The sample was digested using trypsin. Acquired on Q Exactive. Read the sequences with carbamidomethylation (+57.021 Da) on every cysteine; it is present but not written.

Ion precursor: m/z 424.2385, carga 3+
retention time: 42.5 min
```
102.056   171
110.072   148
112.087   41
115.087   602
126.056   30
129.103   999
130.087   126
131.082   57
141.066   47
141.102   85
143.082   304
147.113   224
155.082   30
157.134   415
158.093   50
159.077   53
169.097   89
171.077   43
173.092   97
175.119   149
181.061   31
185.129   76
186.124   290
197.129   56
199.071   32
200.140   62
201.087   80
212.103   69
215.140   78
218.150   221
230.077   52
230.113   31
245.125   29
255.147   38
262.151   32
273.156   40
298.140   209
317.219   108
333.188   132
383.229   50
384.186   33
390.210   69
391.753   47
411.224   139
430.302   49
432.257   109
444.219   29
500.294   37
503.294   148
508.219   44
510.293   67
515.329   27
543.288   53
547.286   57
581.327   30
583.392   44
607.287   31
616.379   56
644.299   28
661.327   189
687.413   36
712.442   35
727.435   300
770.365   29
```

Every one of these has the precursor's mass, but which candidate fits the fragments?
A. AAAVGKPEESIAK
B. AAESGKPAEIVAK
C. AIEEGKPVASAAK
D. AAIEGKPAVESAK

Answer: B
Counting the matched b and y ions gives 3 for A, 7 for B, 3 for C and 3 for D.

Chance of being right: 0.99
Marked peaks: 129.103 (y1-H2O+) | 115.087 (a2+) | 143.082 (b2+) | 727.435 (y7+) | 147.113 (y1+) | 218.150 (y2+) | 298.140 (internal-PAE) | 102.056 (immonium E) | 411.224 (internal-PAEI) | 130.087 (y1-NH3+) | 317.219 (y3+) | 510.293 (internal-PAEIV) | 200.140 (y2-H2O+) | 430.302 (y4+) | 273.156 (internal-SGK) | 255.147 (internal-SGK-H2O) | 500.294 (y10++) | 581.327 (internal-PAEIVA)
Likely interfering peptide: ALNDVASR (2+), giving 175.119 (y1+) | 185.129 (b2+) | 262.151 (y2+) | 333.188 (y3+) | 432.257 (y4+) | 547.286 (y5+) | 661.327 (y6+)